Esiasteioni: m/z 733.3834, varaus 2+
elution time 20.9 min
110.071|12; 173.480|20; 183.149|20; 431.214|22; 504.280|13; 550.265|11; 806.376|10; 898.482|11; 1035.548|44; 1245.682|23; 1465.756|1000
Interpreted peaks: 431.214 y4, 806.376 y7, 898.482 b8, 1035.548 b9, 1245.682 b11, 550.265 y5-H2O, 1465.756 parent, 110.071 immonium H
ID: PPKTHVTHHPISD
Estimated confidence: toss-up
Other contenders: PPKTHVTHHPLSD, toss-up

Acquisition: organism=Homo sapiens. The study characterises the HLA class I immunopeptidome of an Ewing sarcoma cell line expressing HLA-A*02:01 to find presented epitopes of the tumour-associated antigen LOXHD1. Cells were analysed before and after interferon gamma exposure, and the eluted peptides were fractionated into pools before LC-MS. Conditions of this sample: run type: fraction series; strain: SK-N-MC expressing HLA-A*02:01; material: cells; health: Ewing sarcoma; treatment: untreated; extract: HLA class I peptides (bb7.2 immunoprecipitation); fraction: 9. No protease was used to prepare these peptides. The instrument in this experiment was Orbitrap Fusion.